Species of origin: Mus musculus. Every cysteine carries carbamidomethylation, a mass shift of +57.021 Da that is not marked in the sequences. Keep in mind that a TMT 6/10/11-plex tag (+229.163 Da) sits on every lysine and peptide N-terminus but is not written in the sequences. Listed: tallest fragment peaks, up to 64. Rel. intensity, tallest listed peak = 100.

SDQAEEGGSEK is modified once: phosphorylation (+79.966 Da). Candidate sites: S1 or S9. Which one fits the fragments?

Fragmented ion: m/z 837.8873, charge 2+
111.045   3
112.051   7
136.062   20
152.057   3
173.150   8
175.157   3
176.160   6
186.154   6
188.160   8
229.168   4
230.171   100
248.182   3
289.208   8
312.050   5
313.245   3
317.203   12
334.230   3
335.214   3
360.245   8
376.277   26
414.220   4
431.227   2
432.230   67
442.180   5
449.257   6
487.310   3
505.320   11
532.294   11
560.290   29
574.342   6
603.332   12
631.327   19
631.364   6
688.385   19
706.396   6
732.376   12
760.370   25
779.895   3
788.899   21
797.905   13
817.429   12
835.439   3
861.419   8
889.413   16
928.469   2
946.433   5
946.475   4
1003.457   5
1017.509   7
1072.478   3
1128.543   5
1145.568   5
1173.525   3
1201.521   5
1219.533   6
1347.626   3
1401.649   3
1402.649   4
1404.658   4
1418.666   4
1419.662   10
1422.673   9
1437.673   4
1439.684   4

There is a fit between b2 at 432.230, b3 at 560.290 and b5 at 760.370 and S9, and none between b2 at 432.230, b3 at 560.290 and b5 at 760.370 and S1. The modification sits at S9, so the peptide is SDQAEEGGS[Phospho]EK.

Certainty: near certain, 99%
Marked peaks: 230.17: tag ion; 289.21: a1; 317.20: b1; 376.28: y1; 414.22: b2-H2O; 432.23: b2; 487.31: y2-H2O; 505.32: y2; 532.29: a3; 560.29: b3; 574.34: y3-H3PO4; 603.33: a4; 631.33: b4; 631.36: y4-H3PO4; 688.39: y5-H3PO4; 732.38: a5; 760.37: b5; 788.90: prec-H3PO4^2; 817.43: y6-H3PO4; 861.42: a6; 889.41: b6; 946.43: b7; 946.48: y7-H3PO4; 1003.46: b8; 1017.51: y8-H3PO4; 1072.48: b9-H3PO4; 1145.57: y9-H3PO4; 1201.52: b10-H3PO4